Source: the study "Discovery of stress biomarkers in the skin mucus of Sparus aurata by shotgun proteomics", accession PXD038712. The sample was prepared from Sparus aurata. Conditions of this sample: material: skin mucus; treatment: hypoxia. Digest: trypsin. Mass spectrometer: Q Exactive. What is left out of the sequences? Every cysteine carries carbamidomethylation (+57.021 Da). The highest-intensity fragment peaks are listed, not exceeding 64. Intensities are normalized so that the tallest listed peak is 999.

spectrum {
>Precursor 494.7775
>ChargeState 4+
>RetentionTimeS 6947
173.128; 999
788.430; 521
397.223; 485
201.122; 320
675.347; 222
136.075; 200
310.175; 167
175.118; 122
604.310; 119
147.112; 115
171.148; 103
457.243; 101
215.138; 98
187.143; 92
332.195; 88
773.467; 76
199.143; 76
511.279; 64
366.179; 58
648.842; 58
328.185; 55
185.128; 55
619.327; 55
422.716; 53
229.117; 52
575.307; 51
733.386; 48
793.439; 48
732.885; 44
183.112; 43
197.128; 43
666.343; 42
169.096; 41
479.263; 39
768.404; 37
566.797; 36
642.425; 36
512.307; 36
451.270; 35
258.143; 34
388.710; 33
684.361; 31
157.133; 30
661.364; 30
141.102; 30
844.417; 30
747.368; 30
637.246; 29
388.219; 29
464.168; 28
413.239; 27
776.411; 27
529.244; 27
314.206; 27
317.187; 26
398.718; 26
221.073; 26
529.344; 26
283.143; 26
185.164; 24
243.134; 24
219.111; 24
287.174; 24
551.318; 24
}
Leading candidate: VVEIAPAFQLDPHLRDR (prob. 90%)
Modifications: none
Chemical formula: C89H142N26O25
Precursor mass error: +8.6 ppm
Matched intensity: 29%
Protein match: Pyruvate carboxylase (PC, A0A671YZ76)
Organism: Sparus aurata
Measured neutral mass: 1975.081 Da
Order not fixed by the main ion series: L10-D11, P12-D16
Explained peaks: {"175.118": "y1", "793.439": "y6", "397.223": "y6^2", "511.279": "y8^2", "575.307": "y9^2", "648.842": "y10^2", "684.361": "y11^2", "732.885": "y12^2", "768.404": "y13^2", "199.143": "b2", "328.185": "b3", "512.307": "b5", "776.411": "y6-NH3", "388.219": "y6-H2O^2", "388.710": "y6-NH3^2", "566.797": "y9-NH3^2", "310.175": "b3-H2O", "171.148": "a2", "413.239": "internal-VEIA", "619.327": "internal-PHLRD", "733.386": "y12^2 isotope"}